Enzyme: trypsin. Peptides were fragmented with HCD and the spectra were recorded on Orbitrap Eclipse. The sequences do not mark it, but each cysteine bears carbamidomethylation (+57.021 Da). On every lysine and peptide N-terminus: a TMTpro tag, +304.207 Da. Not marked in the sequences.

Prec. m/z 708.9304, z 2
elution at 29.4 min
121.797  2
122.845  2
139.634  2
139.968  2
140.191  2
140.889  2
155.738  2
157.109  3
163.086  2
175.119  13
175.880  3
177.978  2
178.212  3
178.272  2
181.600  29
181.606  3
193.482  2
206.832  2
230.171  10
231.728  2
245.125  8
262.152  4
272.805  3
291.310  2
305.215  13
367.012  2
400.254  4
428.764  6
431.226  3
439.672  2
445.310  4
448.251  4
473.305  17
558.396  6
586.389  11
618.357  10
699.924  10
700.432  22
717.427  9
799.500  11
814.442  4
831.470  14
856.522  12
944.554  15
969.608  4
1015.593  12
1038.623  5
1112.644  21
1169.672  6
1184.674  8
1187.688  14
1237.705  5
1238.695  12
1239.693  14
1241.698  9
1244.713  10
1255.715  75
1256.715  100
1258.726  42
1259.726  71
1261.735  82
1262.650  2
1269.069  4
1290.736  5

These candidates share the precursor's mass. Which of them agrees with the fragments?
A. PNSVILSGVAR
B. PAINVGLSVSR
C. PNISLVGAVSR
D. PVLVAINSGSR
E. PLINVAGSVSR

PAINVGLSVSR (B). Matched b and y ions by option: 2 for A, 14 for B, 3 for C, 3 for D and 5 for E.

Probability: 99%
Identified fragments:
700.432,b4
473.305,b2
944.554,y9
831.470,y8
305.215,cleaved tag
175.119,y1
856.522,b6
1015.593,y10
586.389,b3
799.500,b5
618.357,y6
699.924,parent-H2O^2
717.427,y7
245.125,y2-NH3
558.396,a3
1038.623,b8-H2O
445.310,a2
814.442,y8-NH3
262.152,y2
448.251,y4
969.608,b7
431.226,y4-NH3
157.109,y1-H2O